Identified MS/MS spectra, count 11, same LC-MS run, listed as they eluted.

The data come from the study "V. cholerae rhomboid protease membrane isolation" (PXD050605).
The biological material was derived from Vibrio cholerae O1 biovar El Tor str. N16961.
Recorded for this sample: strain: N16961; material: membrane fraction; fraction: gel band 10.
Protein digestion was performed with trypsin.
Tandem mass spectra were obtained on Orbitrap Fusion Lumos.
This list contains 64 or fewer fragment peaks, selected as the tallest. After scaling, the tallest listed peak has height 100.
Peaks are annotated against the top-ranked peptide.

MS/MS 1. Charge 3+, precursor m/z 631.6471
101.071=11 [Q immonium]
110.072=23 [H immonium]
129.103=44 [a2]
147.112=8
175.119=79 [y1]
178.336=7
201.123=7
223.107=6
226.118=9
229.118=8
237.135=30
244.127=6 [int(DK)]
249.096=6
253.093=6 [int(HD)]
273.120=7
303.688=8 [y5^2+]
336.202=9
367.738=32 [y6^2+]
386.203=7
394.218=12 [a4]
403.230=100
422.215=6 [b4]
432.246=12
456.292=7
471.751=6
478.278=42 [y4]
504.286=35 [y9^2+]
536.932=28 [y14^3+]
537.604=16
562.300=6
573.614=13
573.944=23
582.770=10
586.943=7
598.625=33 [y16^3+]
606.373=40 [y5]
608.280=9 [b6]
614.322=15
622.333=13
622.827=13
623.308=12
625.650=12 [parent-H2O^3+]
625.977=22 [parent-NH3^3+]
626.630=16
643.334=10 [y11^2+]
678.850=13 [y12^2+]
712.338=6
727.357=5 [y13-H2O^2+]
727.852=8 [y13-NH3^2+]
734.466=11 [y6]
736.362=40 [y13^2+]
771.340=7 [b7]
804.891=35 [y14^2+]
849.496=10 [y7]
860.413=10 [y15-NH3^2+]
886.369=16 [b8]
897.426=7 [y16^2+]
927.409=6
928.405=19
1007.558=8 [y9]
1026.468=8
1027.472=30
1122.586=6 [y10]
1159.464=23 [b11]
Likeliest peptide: VGQHDAYDSADKKGFVR (near certain)
Monoisotopic mass: 1891.9177 Da | Explained intensity: 60% | Bonds covered: 12 of 16 | Stretches of unproven order: G2-Q3, S9-A10, G14-V16

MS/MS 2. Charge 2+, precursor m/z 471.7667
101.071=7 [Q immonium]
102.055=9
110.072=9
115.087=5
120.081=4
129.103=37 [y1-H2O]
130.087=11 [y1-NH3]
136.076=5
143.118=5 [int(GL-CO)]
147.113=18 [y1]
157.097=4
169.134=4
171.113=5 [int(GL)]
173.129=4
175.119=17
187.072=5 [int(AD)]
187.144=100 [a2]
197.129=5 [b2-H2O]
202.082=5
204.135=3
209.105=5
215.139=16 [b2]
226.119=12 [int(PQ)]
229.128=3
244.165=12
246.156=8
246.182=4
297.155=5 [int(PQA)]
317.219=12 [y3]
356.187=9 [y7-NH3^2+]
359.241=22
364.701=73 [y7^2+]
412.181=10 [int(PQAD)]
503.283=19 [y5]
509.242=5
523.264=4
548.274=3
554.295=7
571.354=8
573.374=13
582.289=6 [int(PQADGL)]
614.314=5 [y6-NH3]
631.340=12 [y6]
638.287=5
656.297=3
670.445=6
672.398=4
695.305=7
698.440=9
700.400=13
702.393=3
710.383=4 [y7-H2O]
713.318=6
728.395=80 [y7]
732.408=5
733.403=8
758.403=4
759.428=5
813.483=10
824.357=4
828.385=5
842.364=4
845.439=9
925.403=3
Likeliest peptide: TIPQADGLK (near certain)
Monoisotopic mass: 941.5182 Da | Explained intensity: 62% | Bonds covered: 5 of 8 | Stretches of unproven order: T1-I2, A5-D6, G7-L8

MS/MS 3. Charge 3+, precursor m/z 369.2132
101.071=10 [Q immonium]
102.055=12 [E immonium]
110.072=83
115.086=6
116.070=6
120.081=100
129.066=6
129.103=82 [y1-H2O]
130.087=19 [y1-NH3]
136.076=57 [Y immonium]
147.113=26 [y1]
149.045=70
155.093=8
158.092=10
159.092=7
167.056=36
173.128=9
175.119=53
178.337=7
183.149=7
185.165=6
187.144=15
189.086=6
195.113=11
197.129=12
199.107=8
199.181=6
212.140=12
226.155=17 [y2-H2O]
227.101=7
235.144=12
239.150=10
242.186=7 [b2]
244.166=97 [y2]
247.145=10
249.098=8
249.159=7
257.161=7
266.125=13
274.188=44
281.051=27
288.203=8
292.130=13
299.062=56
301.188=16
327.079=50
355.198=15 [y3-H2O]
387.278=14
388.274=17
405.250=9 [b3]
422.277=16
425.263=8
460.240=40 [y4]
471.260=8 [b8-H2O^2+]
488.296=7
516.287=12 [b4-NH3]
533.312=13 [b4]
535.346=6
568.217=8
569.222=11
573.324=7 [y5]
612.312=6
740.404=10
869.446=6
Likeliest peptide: KLYQISEPK (near certain)
Monoisotopic mass: 1104.6179 Da | Explained intensity: 33% | Bonds covered: 6 of 8 | Stretches of unproven order: K1-L2, S6-E7

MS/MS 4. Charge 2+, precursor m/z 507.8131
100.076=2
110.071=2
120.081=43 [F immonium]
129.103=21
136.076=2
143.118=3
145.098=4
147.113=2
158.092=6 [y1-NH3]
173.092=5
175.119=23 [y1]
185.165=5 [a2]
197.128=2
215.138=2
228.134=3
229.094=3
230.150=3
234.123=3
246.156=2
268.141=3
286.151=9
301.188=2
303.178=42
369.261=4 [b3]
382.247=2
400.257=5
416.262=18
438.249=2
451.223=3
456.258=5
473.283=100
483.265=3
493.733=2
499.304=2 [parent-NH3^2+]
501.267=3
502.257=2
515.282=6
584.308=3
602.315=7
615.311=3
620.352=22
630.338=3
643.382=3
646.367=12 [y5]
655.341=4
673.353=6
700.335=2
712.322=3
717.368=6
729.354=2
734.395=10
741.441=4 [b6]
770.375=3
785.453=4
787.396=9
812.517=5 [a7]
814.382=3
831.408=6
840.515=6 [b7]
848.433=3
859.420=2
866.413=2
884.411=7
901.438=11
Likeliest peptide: VIRPQFVR (very likely)
Monoisotopic mass: 1013.6134 Da | Explained intensity: 22% | Bonds covered: 3 of 7 | Stretches of unproven order: V1-R3, P4-F6
Another precursor seems to contribute: ATKVDSANNFGIGAR, charge 3, m/z 507.60; its peaks: 173.09 = b2 | 246.16 = y2 | 301.19 = b3 | 303.18 = y3 | 400.26 = b4 | 416.26 = y4 | 473.28 = y5 | 515.28 = b5 | 602.32 = b6 | 620.35 = y6 | 673.35 = b7 | 734.40 = y7 | 787.40 = b8 | 848.43 = y8 | 901.44 = b9

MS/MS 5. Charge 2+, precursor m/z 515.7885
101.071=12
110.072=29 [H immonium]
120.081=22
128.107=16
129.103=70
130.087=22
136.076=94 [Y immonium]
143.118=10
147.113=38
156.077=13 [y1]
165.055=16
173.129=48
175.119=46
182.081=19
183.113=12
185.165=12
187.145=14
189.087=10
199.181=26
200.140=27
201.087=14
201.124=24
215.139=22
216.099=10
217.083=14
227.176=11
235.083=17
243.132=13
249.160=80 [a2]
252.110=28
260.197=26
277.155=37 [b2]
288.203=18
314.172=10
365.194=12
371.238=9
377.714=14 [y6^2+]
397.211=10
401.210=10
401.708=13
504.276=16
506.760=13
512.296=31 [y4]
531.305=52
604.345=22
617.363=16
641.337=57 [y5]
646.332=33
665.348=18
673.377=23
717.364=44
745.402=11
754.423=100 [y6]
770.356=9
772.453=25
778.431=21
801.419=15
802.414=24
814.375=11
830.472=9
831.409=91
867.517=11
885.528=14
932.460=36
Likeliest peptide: YLIESLRH (near certain)
Monoisotopic mass: 1029.5607 Da | Explained intensity: 28% | Bonds covered: 4 of 7 | Stretches of unproven order: Y1-L2, S5-R7

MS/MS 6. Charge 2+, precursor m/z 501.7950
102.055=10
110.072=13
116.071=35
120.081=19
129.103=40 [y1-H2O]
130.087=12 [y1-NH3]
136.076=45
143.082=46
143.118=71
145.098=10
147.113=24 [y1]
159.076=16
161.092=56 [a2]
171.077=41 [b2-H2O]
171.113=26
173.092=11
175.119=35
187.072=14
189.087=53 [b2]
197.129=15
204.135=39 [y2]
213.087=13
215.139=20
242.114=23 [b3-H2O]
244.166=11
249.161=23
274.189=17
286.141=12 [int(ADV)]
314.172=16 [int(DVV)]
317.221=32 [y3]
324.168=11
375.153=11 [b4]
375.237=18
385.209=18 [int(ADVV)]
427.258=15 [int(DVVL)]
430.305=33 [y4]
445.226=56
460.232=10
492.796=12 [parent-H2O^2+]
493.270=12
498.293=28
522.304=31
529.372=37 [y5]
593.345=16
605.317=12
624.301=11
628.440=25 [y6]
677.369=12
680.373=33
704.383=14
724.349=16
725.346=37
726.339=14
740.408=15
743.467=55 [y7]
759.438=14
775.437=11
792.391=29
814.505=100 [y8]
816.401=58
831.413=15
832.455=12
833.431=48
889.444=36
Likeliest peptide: STADVVLIGK (near certain)
Monoisotopic mass: 1001.5757 Da | Explained intensity: 39% | Bonds covered: 8 of 9 | Stretches of unproven order: S1-T2

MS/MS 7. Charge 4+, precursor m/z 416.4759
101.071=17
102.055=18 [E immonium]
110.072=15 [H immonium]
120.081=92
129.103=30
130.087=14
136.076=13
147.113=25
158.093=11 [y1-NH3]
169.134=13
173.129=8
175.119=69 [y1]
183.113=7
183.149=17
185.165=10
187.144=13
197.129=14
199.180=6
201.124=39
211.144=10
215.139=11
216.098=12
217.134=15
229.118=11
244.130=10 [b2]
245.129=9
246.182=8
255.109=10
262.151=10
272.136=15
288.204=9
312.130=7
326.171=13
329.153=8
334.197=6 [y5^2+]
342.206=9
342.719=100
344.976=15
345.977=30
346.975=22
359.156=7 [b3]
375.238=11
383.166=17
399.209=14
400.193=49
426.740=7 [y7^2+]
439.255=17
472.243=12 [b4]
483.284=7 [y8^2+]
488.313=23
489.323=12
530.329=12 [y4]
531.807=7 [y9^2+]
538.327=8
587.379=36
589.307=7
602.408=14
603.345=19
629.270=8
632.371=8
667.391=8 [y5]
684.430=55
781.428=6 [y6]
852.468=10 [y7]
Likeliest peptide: KDDIEPLANHLIER (near certain)
Monoisotopic mass: 1661.8737 Da | Explained intensity: 18% | Bonds covered: 10 of 13 | Stretches of unproven order: K1-D2, L11-E13

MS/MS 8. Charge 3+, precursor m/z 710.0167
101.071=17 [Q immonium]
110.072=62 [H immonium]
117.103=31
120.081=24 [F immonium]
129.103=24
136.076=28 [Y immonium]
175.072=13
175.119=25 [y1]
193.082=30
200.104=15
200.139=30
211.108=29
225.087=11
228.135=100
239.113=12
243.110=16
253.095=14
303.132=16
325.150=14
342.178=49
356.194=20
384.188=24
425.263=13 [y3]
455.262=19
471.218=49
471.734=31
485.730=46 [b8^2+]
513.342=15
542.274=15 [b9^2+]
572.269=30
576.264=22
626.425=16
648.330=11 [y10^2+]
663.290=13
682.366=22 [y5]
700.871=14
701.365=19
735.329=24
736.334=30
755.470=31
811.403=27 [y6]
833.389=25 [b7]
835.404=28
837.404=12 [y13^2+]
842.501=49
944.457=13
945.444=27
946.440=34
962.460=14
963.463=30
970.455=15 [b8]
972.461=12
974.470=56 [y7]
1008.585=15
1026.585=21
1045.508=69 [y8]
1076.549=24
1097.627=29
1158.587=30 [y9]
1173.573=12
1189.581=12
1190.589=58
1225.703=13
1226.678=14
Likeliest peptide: IGFHNTYHLAYEQEHLR (near certain)
Monoisotopic mass: 2127.0286 Da | Explained intensity: 30% | Bonds covered: 9 of 16 | Stretches of unproven order: I1-H4, N5-Y7, Q13-E14, H15-L16

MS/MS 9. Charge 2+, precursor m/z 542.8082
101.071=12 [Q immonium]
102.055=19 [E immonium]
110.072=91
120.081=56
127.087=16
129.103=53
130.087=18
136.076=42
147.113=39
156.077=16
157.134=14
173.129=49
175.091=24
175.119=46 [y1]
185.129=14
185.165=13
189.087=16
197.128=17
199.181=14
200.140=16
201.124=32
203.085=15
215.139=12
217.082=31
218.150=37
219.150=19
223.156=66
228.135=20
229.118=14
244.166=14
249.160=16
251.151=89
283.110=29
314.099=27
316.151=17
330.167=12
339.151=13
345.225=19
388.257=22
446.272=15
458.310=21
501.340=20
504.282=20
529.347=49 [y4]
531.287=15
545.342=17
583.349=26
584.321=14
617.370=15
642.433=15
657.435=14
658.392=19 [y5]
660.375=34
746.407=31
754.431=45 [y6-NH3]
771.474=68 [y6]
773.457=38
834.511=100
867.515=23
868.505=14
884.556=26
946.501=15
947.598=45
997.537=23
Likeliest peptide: ANQLEQLIR (very likely)
Monoisotopic mass: 1083.6037 Da | Explained intensity: 14% | Bonds covered: 4 of 8 | Stretches of unproven order: A1-Q3, Q6-I8
Another precursor seems to contribute: HLGYILGIAK, charge 2, m/z 542.83; its peaks: 147.11 = y1 | 218.15 = y2 | 251.15 = b2 | 388.26 = y4 | 501.34 = y5 | 584.32 = b5 | 834.51 = y8 | 947.60 = y9

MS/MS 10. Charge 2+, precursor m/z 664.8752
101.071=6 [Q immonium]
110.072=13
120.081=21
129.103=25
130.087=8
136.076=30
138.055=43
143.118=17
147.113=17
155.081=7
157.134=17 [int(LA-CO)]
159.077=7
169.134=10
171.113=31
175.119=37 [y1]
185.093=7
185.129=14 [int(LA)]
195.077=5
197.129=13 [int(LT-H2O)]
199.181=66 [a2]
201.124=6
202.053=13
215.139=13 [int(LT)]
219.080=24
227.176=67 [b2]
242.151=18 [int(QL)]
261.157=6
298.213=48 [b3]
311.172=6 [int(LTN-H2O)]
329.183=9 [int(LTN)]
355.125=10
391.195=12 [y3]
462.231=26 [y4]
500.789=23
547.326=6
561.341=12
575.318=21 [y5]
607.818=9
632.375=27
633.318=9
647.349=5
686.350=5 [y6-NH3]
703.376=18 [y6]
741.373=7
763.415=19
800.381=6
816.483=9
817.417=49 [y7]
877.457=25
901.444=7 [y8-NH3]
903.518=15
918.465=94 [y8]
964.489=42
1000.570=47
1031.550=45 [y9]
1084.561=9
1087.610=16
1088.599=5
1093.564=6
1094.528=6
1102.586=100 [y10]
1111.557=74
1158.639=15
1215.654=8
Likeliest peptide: LLALTNQLATDR (very likely)
Monoisotopic mass: 1327.7460 Da | Explained intensity: 50% | Bonds covered: 9 of 11 | Stretches of unproven order: T10-D11

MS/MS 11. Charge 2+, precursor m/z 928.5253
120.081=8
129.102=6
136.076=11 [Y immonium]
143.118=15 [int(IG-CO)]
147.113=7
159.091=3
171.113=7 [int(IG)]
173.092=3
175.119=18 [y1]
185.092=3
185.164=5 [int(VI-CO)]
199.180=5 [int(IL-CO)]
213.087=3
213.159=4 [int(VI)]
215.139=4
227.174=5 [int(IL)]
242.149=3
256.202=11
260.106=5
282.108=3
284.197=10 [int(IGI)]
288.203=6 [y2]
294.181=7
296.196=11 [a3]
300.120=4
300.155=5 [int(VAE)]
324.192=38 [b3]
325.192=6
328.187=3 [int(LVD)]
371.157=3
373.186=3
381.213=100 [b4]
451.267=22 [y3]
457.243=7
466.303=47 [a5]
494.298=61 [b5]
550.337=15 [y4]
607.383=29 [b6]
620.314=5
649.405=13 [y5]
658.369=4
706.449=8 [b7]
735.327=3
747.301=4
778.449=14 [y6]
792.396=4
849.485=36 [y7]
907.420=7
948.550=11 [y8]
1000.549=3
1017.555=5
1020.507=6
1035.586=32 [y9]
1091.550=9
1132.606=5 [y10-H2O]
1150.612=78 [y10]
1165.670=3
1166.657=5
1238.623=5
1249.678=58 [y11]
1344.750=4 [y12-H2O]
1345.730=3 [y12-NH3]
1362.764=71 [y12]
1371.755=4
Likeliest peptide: [-17.0265]-QVIGILVDSVAEVVYLR (very likely)
Monoisotopic mass: 1855.0455 Da | Explained intensity: 83% | Bonds covered: 14 of 16 | Stretches of unproven order: Q1-I3